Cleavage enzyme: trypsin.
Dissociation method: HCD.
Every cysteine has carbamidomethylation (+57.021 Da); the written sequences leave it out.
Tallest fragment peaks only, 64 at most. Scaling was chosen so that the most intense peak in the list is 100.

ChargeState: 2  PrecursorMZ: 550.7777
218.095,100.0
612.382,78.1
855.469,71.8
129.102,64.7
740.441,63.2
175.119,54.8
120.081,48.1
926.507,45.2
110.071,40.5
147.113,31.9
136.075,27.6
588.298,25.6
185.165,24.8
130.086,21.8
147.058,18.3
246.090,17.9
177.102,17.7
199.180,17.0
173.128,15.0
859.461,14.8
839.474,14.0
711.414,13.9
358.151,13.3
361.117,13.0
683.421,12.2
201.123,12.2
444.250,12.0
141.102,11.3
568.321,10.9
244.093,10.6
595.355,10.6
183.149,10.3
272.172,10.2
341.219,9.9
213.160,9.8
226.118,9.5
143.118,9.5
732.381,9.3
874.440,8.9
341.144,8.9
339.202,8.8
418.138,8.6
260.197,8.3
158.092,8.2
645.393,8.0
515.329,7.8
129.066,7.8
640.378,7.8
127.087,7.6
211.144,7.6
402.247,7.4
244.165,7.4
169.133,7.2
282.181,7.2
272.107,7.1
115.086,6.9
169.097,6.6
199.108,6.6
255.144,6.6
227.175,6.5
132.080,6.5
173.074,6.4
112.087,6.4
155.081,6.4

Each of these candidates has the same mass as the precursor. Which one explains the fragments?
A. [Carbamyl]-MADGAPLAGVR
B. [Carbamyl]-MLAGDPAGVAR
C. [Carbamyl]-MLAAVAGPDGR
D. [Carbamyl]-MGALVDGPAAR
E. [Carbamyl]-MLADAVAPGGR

Answer: A

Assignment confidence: confident
Marked peaks:
m/z 175.119: y1
m/z 402.247: y4
m/z 515.329: y5
m/z 612.382: y6
m/z 683.421: y7
m/z 740.441: y8
m/z 855.469: y9
m/z 926.507: y10
m/z 246.090: b2
m/z 361.117: b3
m/z 418.138: b4
m/z 158.092: y1-NH3
m/z 595.355: y6-NH3
m/z 147.058: a1
m/z 218.095: a2
m/z 129.066: int. GA
m/z 141.102: int. AP-CO
m/z 169.097: int. AP
m/z 183.149: int. PL-CO
m/z 211.144: int. PL
m/z 226.118: int. GAP
m/z 244.093: int. ADG
m/z 282.181: int. APL
m/z 339.202: int. GAPL
m/z 341.144: int. DGAP
m/z 341.219: int. LAGV
m/z 112.087: immonium R-NH3